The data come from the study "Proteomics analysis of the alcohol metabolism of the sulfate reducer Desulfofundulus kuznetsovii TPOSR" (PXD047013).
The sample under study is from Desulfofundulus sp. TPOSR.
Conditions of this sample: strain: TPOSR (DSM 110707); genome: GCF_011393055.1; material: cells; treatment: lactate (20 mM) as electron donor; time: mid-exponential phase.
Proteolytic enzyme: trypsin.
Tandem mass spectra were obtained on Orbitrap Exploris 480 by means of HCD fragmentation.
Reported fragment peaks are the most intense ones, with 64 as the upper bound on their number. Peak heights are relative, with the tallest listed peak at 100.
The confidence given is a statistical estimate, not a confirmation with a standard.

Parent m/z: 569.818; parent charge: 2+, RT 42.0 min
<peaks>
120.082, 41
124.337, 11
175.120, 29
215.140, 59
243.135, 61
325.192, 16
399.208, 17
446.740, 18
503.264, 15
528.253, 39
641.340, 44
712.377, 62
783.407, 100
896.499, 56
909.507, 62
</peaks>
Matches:
- ELLAAIESHR 0.99
Chemical formula: C49H83N15O16; Share of listed intensity explained: 74%; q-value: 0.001; Measured neutral mass: 1137.621 Da; Order not fixed by the main ion series: E1-L2, S8-H9
Peak identities:
| m/z | ion |
|---|---|
| 175.120 | y1 +R |
| 399.208 | y3 +SH |
| 528.253 | y4 +E |
| 641.340 | y5 +I |
| 712.377 | y6 +A |
| 783.407 | y7 +A |
| 896.499 | y8 +L |
| 243.135 | b2 +EL |
| 215.140 | a2 |